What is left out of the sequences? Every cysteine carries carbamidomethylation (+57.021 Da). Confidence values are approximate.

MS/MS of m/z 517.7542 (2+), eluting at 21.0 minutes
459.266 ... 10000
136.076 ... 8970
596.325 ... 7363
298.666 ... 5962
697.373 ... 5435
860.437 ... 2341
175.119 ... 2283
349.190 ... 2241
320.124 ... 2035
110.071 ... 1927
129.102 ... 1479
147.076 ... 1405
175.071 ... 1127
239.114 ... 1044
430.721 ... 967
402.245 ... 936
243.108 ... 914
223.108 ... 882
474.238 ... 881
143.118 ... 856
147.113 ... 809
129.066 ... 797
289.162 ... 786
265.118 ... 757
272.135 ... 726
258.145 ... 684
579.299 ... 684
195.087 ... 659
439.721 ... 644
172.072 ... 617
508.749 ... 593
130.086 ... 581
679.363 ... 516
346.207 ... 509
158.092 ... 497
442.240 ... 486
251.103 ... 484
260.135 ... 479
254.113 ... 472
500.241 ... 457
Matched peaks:
175.12 → y_1
289.16 → y_2
402.25 → y_3
459.27 → y_4
596.33 → y_5
298.67 → y_5^2
697.37 → y_6
349.19 → y_6^2
860.44 → y_7
430.72 → y_7^2
474.24 → y_8^2
175.07 → b_2
158.09 → y_1-NH3
272.14 → y_2-NH3
442.24 → y_4-NH3
579.30 → y_5-NH3
679.36 → y_6-H2O
320.12 → b_3-H2O
147.08 → a_2
508.75 → parent-H2O^2
195.09 → int. HG
223.11 → int. SY-CO
239.11 → int. TH
251.10 → int. SY
265.12 → int. YT
110.07 → H immonium
136.08 → Y immonium
Match: SSYTHGLNR, 0.99
Modified residues: none
Precursor mass error: -0.3 ppm
Backbone bonds with an ion: 8 of 8
Measured neutral mass: 1033.494 Da
Residues whose order the peaks leave open: none

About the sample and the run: The origin of the sample is Homo sapiens. Sample conditions: clinical group: histologically normal; time: adult; material: platelets; extract: SDS-PAGE gel protein fractionation; method: gel fractionation, LTQ Orbitrap Elite; fraction: 15. Digestion protease: trypsin. Acquired with HCD fragmentation.